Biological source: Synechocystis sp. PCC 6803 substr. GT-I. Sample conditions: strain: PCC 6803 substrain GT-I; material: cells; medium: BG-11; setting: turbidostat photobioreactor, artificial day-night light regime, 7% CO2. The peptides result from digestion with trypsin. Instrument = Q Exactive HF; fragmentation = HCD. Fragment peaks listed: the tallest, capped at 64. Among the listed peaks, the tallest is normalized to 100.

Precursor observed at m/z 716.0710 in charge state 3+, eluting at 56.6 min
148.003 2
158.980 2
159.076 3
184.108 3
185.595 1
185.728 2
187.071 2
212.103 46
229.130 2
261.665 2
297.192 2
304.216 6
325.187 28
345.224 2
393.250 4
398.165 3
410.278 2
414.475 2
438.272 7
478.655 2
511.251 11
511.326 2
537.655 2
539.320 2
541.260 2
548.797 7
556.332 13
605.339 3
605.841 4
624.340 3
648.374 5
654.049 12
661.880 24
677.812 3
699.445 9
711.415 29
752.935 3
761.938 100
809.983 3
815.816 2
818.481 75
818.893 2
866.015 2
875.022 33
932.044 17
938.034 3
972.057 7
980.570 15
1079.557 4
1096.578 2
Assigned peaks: y4 at 556.332 | y9 at 1096.578 | y9++ at 548.797 | y10++ +L at 605.339 | y11++ +I at 661.880 | y12++ +V at 711.415 | y13++ +T at 761.938 | y14++ +L at 818.481 | y15++ +L at 875.022 | y16++ +N at 932.044 | y17++ +P at 980.570 | y17+++ at 654.049 | b2 +AD at 187.071 | b4 +PN at 398.165 | b5 +L at 511.251 | b6 +L at 624.340 | y9-NH3 at 1079.557 | y13-H2O++ at 752.935 | y15-H2O++ at 866.015 | y17-NH3++ at 972.057 | a2 at 159.076 | int(PN-CO) at 184.108 | int(PN) at 212.103 | int(PNL) at 325.187 | int(PNLL) at 438.272 | int(PNLLT) at 539.320 | int(PQSLD) at 541.260 | y10++ isotope at 605.841
ID: ADPNLLTVILPQSLDRQPR
Match probability: 0.99
Precursor mass error: +0.3 ppm
Explained intensity: 89%
Bond coverage: 10 of 18
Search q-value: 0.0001
From protein: Slr1926 protein (slr1926, P74478)
Location: 133-151
Observed mass: 2145.191 Da